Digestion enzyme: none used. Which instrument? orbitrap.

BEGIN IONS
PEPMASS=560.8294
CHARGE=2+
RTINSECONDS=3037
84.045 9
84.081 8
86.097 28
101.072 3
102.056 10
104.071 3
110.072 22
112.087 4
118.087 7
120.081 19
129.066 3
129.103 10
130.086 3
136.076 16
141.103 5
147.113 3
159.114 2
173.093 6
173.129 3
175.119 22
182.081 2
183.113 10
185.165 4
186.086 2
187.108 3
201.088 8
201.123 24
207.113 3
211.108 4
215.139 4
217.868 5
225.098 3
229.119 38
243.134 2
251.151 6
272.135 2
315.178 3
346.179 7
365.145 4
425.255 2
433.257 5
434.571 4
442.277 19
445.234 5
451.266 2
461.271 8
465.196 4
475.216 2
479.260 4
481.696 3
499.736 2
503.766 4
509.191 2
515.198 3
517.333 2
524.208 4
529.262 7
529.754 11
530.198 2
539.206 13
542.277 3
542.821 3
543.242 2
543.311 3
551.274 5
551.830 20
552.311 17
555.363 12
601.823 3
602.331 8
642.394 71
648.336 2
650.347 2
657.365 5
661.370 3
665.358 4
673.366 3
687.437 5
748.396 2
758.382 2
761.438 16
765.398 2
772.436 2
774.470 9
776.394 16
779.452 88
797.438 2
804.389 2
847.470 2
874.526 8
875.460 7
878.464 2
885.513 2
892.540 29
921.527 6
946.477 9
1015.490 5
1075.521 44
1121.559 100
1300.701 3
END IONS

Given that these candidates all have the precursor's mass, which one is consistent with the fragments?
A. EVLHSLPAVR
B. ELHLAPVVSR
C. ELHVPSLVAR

EVLHSLPAVR, option A. b and y ions matched to peaks: 9 for A, 3 for B and 4 for C.

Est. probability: 0.99
Assigned peaks:
  84.045 immonium E-H2O
  86.097 immonium L/I
  102.056 a1+
  110.072 immonium H
  112.087 immonium R-NH3
  175.119 y1+
  201.123 a2+
  211.108 b2-H2O+
  225.098 HS internal
  229.119 b2+
  251.151 LH internal
  425.255 y4-NH3+
  442.277 y4+
  451.266 a4+
  479.260 b4+
  552.311 precursor-NH3++
  555.363 y5+
  642.394 y6+
  661.370 b6-H2O+
  761.438 y7-H2O+
  779.452 y7+
  847.470 b8+
  874.526 y8-H2O+
  892.540 y8+